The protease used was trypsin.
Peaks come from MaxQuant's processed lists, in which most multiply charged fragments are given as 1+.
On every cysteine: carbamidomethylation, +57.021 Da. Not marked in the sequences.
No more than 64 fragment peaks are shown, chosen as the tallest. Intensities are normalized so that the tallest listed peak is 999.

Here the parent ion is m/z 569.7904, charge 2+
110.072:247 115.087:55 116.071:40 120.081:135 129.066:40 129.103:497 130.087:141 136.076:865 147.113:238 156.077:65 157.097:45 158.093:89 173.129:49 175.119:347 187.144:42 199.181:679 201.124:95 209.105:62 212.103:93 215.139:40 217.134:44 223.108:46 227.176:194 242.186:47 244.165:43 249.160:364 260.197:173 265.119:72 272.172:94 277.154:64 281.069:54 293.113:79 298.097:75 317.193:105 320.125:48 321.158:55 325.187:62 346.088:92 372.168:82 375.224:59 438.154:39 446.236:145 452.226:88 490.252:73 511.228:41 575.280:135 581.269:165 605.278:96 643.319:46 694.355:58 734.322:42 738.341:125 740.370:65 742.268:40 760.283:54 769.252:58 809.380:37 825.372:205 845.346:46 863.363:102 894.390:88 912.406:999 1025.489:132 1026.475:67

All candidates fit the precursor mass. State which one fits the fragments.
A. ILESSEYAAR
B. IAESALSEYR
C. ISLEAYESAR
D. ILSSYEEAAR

D, that is, ILSSYEEAAR.

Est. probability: 0.99
Annotated peaks: 136.076: Imm-Y, 158.093: y1-NH3, 173.129: int. LS-CO, 175.119: y1, 199.181: a2, 201.124: int. LS, 227.176: b2, 265.119: int. YE-CO, 293.113: int. YE, 317.193: y3, 446.236: y4, 575.280: y5, 738.341: y6, 825.372: y7, 894.390: y8-H2O, 912.406: y8, 1025.489: y9